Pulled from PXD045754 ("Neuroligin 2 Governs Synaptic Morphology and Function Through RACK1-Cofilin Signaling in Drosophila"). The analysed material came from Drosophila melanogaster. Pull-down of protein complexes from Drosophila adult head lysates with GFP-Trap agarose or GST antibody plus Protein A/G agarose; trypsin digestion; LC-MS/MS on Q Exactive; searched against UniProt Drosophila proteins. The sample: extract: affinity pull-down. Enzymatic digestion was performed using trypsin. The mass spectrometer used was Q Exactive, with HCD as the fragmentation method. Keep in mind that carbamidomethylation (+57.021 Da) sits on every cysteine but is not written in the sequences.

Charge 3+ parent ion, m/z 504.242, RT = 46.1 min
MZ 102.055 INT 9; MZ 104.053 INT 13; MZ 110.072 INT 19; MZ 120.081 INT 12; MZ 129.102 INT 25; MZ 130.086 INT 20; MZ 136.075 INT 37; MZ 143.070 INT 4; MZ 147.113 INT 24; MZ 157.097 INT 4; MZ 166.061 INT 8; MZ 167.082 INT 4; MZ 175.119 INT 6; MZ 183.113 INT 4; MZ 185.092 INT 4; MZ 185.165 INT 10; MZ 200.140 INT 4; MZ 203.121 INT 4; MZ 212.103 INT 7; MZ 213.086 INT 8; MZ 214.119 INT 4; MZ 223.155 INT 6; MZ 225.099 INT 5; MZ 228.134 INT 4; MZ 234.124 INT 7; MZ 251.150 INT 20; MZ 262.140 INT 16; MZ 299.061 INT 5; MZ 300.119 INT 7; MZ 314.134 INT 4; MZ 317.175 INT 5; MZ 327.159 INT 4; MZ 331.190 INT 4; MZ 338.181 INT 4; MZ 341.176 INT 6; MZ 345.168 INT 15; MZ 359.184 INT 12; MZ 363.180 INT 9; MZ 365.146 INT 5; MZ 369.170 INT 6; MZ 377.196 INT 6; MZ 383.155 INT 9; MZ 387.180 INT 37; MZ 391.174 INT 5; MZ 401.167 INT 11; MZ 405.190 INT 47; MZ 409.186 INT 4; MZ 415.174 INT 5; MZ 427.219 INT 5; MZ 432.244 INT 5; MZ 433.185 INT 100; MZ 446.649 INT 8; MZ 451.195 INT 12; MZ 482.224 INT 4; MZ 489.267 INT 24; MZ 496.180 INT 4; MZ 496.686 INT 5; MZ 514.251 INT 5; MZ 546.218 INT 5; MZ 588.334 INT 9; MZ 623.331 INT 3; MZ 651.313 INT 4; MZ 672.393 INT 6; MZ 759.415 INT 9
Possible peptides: {"VPDSTYEMVGGLDK": 0.90}
Molecular formula: C65H103N15O24S | Share of listed intensity explained: 30% | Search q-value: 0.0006 | Order taken from the database: V1-M8, G11-L12
Peaks accounted for: Imm-Y = 136.08 | y1-H2O = 129.10 | y1 = 147.11 | y5 = 489.27 | y1-NH3 = 130.09 | y2 = 262.14 | Imm-M = 104.05 | internal-PDST = 401.17 | y6 = 588.33 | Imm-E = 102.06 | internal-PDS = 300.12 | y4 = 432.24 | b5-H2O = 482.22 | internal-GGL = 228.13 | internal-VGG = 214.12